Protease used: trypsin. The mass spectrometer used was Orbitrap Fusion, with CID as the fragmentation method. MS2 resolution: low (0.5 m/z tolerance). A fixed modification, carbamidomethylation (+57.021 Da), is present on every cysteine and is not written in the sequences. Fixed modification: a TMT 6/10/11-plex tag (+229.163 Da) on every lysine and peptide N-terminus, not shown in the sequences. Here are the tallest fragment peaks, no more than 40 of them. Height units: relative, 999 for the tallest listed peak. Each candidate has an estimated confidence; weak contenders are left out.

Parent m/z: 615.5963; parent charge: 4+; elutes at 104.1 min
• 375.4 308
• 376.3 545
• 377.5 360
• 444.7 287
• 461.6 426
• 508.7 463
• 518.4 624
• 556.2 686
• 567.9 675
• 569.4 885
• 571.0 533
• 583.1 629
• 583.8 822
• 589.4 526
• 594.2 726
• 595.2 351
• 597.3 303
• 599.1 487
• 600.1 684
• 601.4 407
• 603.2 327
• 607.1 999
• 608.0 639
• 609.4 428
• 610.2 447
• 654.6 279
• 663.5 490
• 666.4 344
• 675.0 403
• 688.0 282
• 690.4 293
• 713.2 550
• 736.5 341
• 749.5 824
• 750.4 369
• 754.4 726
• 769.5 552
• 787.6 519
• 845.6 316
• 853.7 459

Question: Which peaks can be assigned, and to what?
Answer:
| m/z | ion |
|---|---|
| 376.3 | y1 +K |
| 749.5 | y4 +PEF |
| 607.1 | y8^2 |
| 663.5 | y9^2 +L |
| 713.2 | y10^2 +V |
| 769.5 | y11^2 +L |
| 853.7 | y13^2 +PA |
| 754.4 | b4 |
| 567.9 | b8^2 |
| 675.0 | b10^2 +LT |
| 787.6 | b12^2 +PQ |
| 654.6 | y9-H2O^2 |
| 589.4 | a3 |
| 750.4 | y4 M+1 |

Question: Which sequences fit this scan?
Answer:
1. LCNHPALVLTPQHPEFK - 99%